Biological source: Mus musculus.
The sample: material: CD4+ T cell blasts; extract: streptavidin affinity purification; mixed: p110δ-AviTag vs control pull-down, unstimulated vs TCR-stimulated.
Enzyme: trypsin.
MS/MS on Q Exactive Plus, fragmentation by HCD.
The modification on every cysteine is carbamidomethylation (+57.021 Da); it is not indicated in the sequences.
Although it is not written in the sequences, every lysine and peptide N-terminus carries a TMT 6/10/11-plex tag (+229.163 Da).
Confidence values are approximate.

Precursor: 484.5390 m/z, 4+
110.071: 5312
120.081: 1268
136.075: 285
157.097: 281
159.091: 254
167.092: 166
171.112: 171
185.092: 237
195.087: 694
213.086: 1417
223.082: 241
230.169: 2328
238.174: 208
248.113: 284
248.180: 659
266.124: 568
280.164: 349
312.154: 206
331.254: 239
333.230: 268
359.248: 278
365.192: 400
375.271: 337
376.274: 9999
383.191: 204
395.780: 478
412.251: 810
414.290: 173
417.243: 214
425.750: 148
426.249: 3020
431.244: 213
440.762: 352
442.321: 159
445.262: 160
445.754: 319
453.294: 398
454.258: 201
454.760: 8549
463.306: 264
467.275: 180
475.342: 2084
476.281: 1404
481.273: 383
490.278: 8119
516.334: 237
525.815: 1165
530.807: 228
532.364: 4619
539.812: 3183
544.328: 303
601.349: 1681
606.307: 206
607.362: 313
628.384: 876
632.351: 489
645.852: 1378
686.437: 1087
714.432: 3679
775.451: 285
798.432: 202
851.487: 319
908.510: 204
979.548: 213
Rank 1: GSGLGLHGAVPDIGVK [99%]
Mods: only the fixed ones; Elemental formula: C81[13C]8H149N21[15N]2O24; Monoisotopic mass: 1934.1355 Da; Error: -4.4 ppm; Share of listed intensity explained: 83%; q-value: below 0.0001; Protein match: AHNAK nucleoprotein (Ahnak, E9Q616); Measured neutral mass: 1934.127 Da; Residues whose order the peaks leave open: G1-G3, P11-D12
Annotation:
110.071: 5312 <imm. H>
120.081: 1268 <?>
136.075: 285 <?>
157.097: 281 <internal GV>
159.091: 254 <?>
167.092: 166 <internal HG-CO>
171.112: 171 <internal GL>
185.092: 237 <internal PD-CO>
195.087: 694 <internal HG>
213.086: 1417 <internal PD>
223.082: 241 <?>
230.169: 2328 <tag ion>
238.174: 208 <y2 2+>
248.113: 284 <?>
248.180: 659 <?>
266.124: 568 <internal HGA>
280.164: 349 <?>
312.154: 206 <internal VPD>
331.254: 239 <?>
333.230: 268 <?>
359.248: 278 <y1-NH3>
365.192: 400 <internal GLHG>
375.271: 337 <?>
376.274: 9999 <y1>
383.191: 204 <internal AVPD>
395.780: 478 <?>
412.251: 810 <?>
414.290: 173 <?>
417.243: 214 <b7-H2O 2+>
425.750: 148 <?>
426.249: 3020 <b7 2+>
431.244: 213 <b3>
440.762: 352 <?>
442.321: 159 <?>
445.262: 160 <?>
445.754: 319 <b8-H2O 2+>
453.294: 398 <?>
454.258: 201 <?>
454.760: 8549 <b8 2+>
463.306: 264 <?>
467.275: 180 <?>
475.342: 2084 <y2>
476.281: 1404 <?>
481.273: 383 <b9-H2O 2+>
490.278: 8119 <b9 2+>
516.334: 237 <a4>
525.815: 1165 <?>
530.807: 228 <b10-H2O 2+>
532.364: 4619 <y3>
539.812: 3183 <b10 2+>
544.328: 303 <b4>
601.349: 1681 <b5>
606.307: 206 <?>
607.362: 313 <?>
628.384: 876 <?>
632.351: 489 <?>
645.852: 1378 <b12 2+>
686.437: 1087 <a6>
714.432: 3679 <b6>
775.451: 285 <?>
798.432: 202 <?>
851.487: 319 <b7>
908.510: 204 <b8>
979.548: 213 <b9>